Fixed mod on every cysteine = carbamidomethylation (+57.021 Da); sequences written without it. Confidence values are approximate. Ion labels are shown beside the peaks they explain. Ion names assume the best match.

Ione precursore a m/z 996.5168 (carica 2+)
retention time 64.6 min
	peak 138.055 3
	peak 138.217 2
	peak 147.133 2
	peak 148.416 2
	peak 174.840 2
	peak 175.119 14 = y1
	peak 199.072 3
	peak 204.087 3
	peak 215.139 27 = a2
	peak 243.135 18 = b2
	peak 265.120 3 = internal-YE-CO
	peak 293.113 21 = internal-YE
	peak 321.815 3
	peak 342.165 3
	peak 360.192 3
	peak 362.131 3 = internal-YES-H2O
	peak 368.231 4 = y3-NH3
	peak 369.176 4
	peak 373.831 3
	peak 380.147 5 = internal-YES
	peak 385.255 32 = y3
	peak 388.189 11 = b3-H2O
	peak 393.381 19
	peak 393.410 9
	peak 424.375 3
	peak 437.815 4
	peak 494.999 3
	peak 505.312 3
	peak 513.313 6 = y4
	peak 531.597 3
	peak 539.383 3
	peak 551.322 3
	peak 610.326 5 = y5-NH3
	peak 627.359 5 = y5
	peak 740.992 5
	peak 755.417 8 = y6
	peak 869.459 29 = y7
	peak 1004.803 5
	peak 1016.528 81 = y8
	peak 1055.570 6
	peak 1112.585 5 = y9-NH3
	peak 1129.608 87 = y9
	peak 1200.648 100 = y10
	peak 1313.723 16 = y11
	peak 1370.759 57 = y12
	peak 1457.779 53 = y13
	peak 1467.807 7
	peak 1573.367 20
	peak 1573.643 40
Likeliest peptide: EIYESGLALFNQNQPLR
Assignment confidence: 99%
Also possible: none found
Mods: none
Formula: C89H138N24O28
Cleavages seen: 13 of 16
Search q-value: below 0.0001
Taxon: Schistosoma mansoni
Observed mass: 1991.019 Da
Stretches of unproven order: E1-I2, Y3-E4, P15-L16

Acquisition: Sample origin: Schistosoma mansoni. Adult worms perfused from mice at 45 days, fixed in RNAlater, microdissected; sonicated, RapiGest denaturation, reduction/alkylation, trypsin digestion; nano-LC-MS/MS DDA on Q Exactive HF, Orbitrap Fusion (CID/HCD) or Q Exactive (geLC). Conditions of this sample: material: esophageal fragment; time: adult, 45 days after mouse infection. For digestion, trypsin was used.